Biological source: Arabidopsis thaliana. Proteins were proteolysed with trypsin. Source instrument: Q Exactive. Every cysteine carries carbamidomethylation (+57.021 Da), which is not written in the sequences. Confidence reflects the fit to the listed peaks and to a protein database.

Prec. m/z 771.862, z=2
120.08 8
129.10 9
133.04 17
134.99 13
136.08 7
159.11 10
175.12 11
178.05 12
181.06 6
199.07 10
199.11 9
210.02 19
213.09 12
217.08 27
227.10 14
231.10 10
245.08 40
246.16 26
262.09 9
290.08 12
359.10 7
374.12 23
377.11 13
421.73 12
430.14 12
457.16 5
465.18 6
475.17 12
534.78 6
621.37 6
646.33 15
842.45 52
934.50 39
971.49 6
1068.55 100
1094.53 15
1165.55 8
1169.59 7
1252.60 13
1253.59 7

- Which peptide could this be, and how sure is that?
  DEETPEPVWVDAR
ID confidence: 90%

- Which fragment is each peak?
  175.12  y1
199.11  internal TP
213.09  internal ET-H2O
217.08  a2
227.10  internal PE
231.10  internal ET
245.08  b2
246.16  y2
374.12  b3
421.73  y7^2+
457.16  b4-H2O
475.17  b4
534.78  y9^2+
646.33  y5
842.45  y7
971.49  y8
1068.55  y9
1169.59  y10
Probable co-eluting peptide: CESACPTDFLSVR/2 at m/z 771.34, with b2 290.08, b3 377.11, y5 621.37, y8 934.50, y9 1094.53, y11 1252.60